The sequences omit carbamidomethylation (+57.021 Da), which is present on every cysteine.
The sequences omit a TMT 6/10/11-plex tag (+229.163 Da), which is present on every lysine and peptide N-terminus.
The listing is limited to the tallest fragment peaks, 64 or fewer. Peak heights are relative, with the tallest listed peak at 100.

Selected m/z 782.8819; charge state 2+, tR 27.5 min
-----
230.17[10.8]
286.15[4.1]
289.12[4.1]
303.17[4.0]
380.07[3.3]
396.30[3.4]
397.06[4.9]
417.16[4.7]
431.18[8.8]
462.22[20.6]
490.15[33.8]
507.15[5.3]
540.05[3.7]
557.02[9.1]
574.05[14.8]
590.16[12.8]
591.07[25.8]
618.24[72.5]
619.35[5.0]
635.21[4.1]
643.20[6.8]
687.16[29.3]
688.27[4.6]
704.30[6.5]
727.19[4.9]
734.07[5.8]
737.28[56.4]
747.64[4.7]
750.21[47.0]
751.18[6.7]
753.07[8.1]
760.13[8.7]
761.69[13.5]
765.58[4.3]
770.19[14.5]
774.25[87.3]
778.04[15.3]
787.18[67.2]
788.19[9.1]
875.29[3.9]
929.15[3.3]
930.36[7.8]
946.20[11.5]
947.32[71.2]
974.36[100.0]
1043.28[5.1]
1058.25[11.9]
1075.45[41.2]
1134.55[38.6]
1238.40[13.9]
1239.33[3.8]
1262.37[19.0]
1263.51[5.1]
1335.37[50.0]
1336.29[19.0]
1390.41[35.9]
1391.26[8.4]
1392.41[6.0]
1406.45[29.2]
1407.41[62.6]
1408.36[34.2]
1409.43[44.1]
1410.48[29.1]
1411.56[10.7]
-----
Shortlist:
* PYQCPVCQQR [almost certain]
Mods: only the fixed ones
Elemental formula: C63[13C]4H106N19[15N]O19S2
Theoretical neutral mass: 1563.7489 Da
From protein: Myc-associated zinc finger protein (Maz, P56671)
Labelled peaks:
mz,ion
286.15,y2-NH3
303.17,y2
431.18,y3
462.22,a2
490.15,b2
574.05,y4-NH3
590.16,a3
591.07,y4
618.24,b3
619.35,b3 isotope
750.21,a4
760.13,b4-H2O
770.19,y6-NH3
778.04,b4
787.18,y6
788.19,y6 isotope
875.29,b5
930.36,y7-NH3
947.32,y7
974.36,b6
1058.25,y8-NH3
1075.45,y8
1134.55,b7
1238.40,y9
1239.33,y9 isotope
1262.37,b8
1263.51,b8 isotope
1390.41,b9
1391.26,b9 isotope

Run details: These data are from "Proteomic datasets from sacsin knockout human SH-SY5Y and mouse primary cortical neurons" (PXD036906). Organism of origin: Mus musculus. The protease used was trypsin. Fragment ions were generated by CID. MS2 resolution: low (0.5 m/z tolerance).